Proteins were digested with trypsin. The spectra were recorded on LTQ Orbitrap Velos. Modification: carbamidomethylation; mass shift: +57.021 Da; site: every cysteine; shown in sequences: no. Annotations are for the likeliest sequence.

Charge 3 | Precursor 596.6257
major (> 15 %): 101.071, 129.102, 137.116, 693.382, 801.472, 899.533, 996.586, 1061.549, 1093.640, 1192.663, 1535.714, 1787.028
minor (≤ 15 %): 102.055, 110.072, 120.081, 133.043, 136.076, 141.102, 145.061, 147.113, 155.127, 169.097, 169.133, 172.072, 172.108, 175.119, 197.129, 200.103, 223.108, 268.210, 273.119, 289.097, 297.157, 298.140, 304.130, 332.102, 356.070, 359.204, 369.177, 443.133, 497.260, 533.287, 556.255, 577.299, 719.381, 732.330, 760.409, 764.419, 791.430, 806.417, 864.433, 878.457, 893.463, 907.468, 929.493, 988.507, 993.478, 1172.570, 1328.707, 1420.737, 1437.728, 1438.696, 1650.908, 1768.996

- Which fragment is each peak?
  1061.549 y11+
693.382 y7+
298.140 int PAE
497.260 y5+
175.119 y1+
133.043 immonium C(cam)
369.177 int PAEA
893.463 y9+
110.072 immonium H
764.419 y8+
200.103 int GAA
172.072 b2+
102.055 immonium E
289.097 int CGA
332.102 b3+
1328.707 y14+
297.157 int GAAP
443.133 b5-NH3+

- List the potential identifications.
  - GNCGAAPVPAEAPVGGAHR [almost certain, 99%]

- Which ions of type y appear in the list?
  y1, y5, y7, y8, y9, y11 and y14.

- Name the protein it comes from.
  Kinesin-like protein (KIFC1, A0A8V0XHD4), residues 97 to 115.

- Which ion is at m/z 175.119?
  The peak at m/z 175.119 comes from y1+, that is, the last residue (R), charge 1+.

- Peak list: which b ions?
  b2 and b3.